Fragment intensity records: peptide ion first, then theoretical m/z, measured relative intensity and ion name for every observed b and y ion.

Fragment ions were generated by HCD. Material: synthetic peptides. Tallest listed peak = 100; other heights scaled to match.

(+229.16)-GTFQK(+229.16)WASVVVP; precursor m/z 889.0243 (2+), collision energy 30
116.071	1 [y1]
215.139	2 [y2]
603.855	3 [b6²⁺]
639.374	7 [b7²⁺]
682.890	22 [b8²⁺]
732.424	46 [b9²⁺]
781.958	100 [b10²⁺]
831.493	90 [b11²⁺]

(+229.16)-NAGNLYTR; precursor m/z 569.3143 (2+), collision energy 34
175.119	100 [y1]
276.167	12 [y2]
344.213	41 [b1]
415.250	18 [b2]
439.230	7 [y3]
472.272	13 [b3]
552.314	13 [y4]
586.315	89 [b4]
666.357	2 [y5]
699.399	71 [b5]
723.378	15 [y6]
794.416	21 [y7]
862.462	32 [b6]
963.510	19 [b7]

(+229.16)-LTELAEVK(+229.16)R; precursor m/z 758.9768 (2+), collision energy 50
175.119	96 [y1]
343.254	76 [b1]
444.302	40 [b2]
532.377	11 [y2]
573.345	100 [b3]
631.445	17 [y3]
686.429	44 [b4]
757.466	34 [b5]
831.525	6 [y5]
886.508	27 [b6]
944.609	11 [y6]
1073.652	4 [y7]
1174.699	5 [y8]

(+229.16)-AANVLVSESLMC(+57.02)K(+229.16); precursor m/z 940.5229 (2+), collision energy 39
301.207	52 [b1]
372.244	43 [b2]
376.276	64 [y1]
486.287	100 [b3]
536.306	39 [y2]
585.356	84 [b4]
667.347	33 [y3]
698.440	73 [b5]
780.431	14 [y4]
797.508	40 [b6]
867.463	31 [y5]
884.540	15 [b7]
996.506	15 [y6]
1013.583	10 [b8]
1083.538	42 [y7]
1100.615	10 [b9]
1182.606	25 [y8]
1213.699	7 [b10]
1295.690	24 [y9]
1579.839	7 [y12]

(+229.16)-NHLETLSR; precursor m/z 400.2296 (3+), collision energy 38
175.119	31 [y1]
241.140	29 [b2²⁺]
262.151	14 [y2]
297.682	4 [b3²⁺]
344.213	100 [b1]
362.203	4 [b4²⁺]
375.235	10 [y3]
476.283	28 [y4]
481.272	57 [b2]
594.356	1 [b3]
605.325	23 [y5]
718.409	5 [y6]

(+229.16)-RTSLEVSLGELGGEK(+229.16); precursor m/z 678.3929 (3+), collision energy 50
193.639	6 [b1²⁺]
244.163	5 [b2²⁺]
287.679	15 [b3²⁺]
376.276	63 [y1]
386.271	15 [b1]
408.742	100 [b5²⁺]
458.277	17 [b6²⁺]
501.793	18 [b7²⁺]
505.318	14 [y2]
558.335	16 [b8²⁺]
562.340	24 [y3]
574.351	10 [b3]
586.845	4 [b9²⁺]
619.361	64 [y4]
651.367	2 [b10²⁺]
687.435	13 [b4]
732.445	12 [y5]
816.478	65 [b5]
861.488	3 [y6]
915.546	9 [b6]
918.509	4 [y7]
1002.578	10 [b7]
1172.684	2 [b9]

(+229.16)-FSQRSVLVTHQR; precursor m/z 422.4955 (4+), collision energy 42
175.119	73 [y1]
220.622	36 [y3²⁺]
271.146	6 [y4²⁺]
303.178	74 [y2]
374.719	81 [b4²⁺]
377.239	21 [b1]
418.235	100 [b5²⁺]
440.236	67 [y3]
464.271	15 [b2]
467.769	85 [b6²⁺]
524.311	47 [b7²⁺]
541.284	49 [y4]
573.845	7 [b8²⁺]
592.329	9 [b3]
640.353	13 [y5]
655.868	3 [y11²⁺]
748.430	2 [b4]
753.437	4 [y6]
835.462	3 [b5]
934.531	4 [b6]
1047.615	4 [b7]

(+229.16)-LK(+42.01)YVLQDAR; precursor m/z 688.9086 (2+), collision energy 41
175.119	20 [y1]
246.156	100 [y2]
343.254	17 [b1]
361.183	3 [y3]
513.360	31 [b2]
602.326	3 [y5]
676.423	31 [b3]
701.394	3 [y6]
775.492	20 [b4]
864.457	5 [y7]
888.576	6 [b5]
1016.634	1 [b6]
1034.563	6 [y8]
1131.661	6 [b7]